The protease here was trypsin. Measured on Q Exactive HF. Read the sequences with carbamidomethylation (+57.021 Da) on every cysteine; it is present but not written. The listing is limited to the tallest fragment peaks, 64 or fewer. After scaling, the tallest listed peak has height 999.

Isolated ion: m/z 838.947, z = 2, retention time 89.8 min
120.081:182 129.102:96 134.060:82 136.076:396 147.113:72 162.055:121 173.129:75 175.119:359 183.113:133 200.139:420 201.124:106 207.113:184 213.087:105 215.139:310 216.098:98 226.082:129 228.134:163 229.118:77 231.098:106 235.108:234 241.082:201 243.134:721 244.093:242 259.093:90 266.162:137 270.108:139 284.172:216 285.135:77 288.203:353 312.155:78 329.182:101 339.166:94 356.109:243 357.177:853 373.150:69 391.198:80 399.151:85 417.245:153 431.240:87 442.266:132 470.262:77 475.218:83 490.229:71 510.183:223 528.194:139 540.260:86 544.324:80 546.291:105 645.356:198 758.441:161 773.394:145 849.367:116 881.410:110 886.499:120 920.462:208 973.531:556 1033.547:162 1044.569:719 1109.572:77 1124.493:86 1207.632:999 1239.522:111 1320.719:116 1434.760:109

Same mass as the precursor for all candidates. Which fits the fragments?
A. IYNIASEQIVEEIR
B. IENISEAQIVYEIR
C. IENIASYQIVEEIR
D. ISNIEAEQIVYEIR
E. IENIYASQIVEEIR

Answer: E
The b and y ions that match come to 8 for A, 9 for B, 13 for C, 4 for D and 15 for E.

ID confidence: 0.99
Fragment assignments: 175.119 y1, 288.203 y2, 417.245 y3, 546.291 y4, 645.356 y5, 758.441 y6, 886.499 y7, 973.531 y8, 1044.569 y9, 1207.632 y10, 1320.719 y11, 1434.760 y12, 243.134 b2, 357.177 b3, 470.262 b4, 339.166 b3-H2O, 215.139 a2, 329.182 a3, 442.266 a4, 200.139 internal-NI-CO, 201.124 internal-VE-CO, 207.113 internal-YA-CO, 216.098 internal-SQ, 226.082 internal-EN-H2O, 228.134 internal-NI, 229.118 internal-VE, 231.098 internal-EE-CO, 235.108 internal-YA, 241.082 internal-EE-H2O, 244.093 internal-EN, 259.093 internal-EE, 391.198 internal-NIY, 136.076 imm(Y)